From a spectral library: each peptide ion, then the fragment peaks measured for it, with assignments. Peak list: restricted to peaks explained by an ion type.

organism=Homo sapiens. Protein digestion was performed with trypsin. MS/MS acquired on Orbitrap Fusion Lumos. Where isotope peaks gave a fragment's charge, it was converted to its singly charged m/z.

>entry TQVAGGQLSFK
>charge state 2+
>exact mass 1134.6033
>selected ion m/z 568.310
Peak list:
120.081,21% [F immonium] 129.102,9% [y1-18] 147.113,5% [y1] 202.119,3% [a2]
230.113,70% [b2] 329.181,17% [b3] 381.213,7% [y3] 400.220,1% [b4]
494.298,2% [y4] 736.399,36% [y7] 807.434,72% [y8] 906.503,100% [y9]
1016.555,4% [y10-18] 1017.539,3% [y10-17]
$$$$
Estimated confidence: firm, 99%

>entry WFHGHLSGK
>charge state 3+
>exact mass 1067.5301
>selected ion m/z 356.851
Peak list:
110.071,38% [H immonium] 120.081,32% [F immonium] 129.102,48% [y1-18] 130.086,25% [y1-17]
147.113,34% [y1] 159.092,100% [W immonium] 186.124,13% [y2-18] 187.108,7% [y2-17]
204.134,44% [y2] 291.166,61% [y3] 306.160,10% [a2] 308.171,14% [int(GHL)]
332.146,12% [int(HGH)] 395.204,8% [int(GHLS)] 404.250,30% [y4] 445.230,5% [int(HGHL)]
479.215,7% [int(FHGH)] 541.312,12% [y5] 598.330,55% [y6] 717.381,7% [y7-18]
735.389,80% [y7] 882.458,18% [y8]
$$$$
Estimated confidence: firm, 99%